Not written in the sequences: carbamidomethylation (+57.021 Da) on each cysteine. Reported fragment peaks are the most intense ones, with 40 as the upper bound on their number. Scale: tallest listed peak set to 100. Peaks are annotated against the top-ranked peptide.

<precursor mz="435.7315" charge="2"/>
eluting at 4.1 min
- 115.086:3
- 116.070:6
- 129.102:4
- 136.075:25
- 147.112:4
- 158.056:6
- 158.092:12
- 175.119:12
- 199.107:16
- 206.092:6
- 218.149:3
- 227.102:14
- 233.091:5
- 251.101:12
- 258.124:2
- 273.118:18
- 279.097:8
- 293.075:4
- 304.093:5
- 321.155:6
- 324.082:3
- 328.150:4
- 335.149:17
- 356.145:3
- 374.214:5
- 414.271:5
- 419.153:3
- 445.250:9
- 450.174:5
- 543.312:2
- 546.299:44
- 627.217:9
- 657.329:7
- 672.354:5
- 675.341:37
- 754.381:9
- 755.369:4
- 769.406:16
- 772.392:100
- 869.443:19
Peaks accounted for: 129.102: y1-18, 147.112: y1, 199.107: b2, 218.149: y2, 328.150: b3, 414.271: y4, 543.312: y5, 672.354: y6, 769.406: y7
Match: TPEEPVAK (confidence 0.90)
Formula: C38H63N9O14
Monoisotopic mass: 869.4494 Da
Error: -1.1 ppm
Matched intensity: 12%
Order taken from the database: P5-V6

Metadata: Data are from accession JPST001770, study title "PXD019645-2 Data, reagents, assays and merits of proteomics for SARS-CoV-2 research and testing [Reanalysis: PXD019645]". Protease: trypsin. MS/MS acquired on Orbitrap Fusion Lumos.